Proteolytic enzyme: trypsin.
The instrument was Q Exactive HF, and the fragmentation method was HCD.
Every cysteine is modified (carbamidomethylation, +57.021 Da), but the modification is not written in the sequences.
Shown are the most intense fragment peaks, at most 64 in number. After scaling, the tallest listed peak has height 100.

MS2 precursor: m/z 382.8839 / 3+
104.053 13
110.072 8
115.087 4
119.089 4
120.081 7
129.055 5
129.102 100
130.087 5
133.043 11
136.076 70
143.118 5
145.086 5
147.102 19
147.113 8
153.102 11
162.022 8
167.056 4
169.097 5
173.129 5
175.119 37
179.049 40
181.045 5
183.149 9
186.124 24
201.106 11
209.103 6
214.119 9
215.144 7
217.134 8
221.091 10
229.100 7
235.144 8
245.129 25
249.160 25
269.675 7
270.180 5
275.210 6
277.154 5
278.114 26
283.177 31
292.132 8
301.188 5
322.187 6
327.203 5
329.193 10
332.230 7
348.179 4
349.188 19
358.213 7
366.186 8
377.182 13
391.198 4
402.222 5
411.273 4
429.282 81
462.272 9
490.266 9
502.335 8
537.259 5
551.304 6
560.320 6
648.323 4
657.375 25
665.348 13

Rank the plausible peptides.
1) IYGGVPMPGKK, 99%

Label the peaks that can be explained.
y1-H2O 129.102 | y4 429.282 | Y immonium 136.076 | internal PGK 283.177 | internal YGG 278.114 | y6 657.375 | a2 249.160 | M immonium 104.053 | internal YGGV 377.182 | y6^2 329.193 | b5 490.266 | internal GGV 214.119 | a5 462.272 | y1 147.113 | y4^2 215.144 | y3 332.230 | y5 560.320 | y2 275.210 | y1-NH3 130.087 | b2 277.154 | b4 391.198 | y4-H2O 411.273